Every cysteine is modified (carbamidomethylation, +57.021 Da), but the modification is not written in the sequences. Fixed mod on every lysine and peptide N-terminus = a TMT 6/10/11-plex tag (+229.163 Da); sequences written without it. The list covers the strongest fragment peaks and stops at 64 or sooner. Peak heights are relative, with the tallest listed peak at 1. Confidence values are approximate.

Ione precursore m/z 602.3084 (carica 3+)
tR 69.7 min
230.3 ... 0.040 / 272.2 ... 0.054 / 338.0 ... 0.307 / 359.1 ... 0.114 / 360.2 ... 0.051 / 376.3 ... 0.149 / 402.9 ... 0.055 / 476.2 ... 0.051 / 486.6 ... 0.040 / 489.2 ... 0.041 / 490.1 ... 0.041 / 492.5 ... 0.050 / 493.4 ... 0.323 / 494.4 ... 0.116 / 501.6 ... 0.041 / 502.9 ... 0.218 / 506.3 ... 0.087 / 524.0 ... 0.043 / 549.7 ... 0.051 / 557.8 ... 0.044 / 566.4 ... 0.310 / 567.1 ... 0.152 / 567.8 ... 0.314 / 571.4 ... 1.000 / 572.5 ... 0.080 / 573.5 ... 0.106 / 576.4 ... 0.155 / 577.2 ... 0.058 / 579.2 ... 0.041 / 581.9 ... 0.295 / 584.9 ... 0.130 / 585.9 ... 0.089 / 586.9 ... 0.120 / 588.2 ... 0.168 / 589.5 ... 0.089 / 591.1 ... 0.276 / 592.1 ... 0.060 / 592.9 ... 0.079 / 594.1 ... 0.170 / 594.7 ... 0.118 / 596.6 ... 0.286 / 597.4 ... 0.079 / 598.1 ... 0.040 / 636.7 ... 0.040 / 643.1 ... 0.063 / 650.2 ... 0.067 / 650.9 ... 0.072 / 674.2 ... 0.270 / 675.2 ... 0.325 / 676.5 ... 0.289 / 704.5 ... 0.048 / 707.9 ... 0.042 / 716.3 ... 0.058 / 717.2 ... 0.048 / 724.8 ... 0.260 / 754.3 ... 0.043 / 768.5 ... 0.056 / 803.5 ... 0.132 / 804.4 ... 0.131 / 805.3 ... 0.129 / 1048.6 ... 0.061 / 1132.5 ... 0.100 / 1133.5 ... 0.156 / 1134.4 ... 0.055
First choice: QMPSESLEPAFSPR
P(correct): 99%
Mods: only the fixed ones | Elemental formula: C76[13C]4H126N19[15N]O25S | Precursor mass error: +0.3 ppm | Explained intensity: 24% | Cleavages seen: 7 of 13 | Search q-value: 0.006 | Species: Mus musculus
Peak labels: 272.2 [y2]; 338.0 [y6++]; 359.1 [y3]; 506.3 [y4]; 566.4 [b8++]; 567.1 [y10++]; 596.6 [parent-H2O+++]; 674.2 [y6]; 724.8 [y13++]; 803.5 [y7]; 1132.5 [y10]

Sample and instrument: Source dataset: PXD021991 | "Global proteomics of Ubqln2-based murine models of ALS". The study's record names Homo sapiens and Mus musculus. Digestion: trypsin. Fragmentation used: CID. Fragment m/z values are accurate only to about 0.5.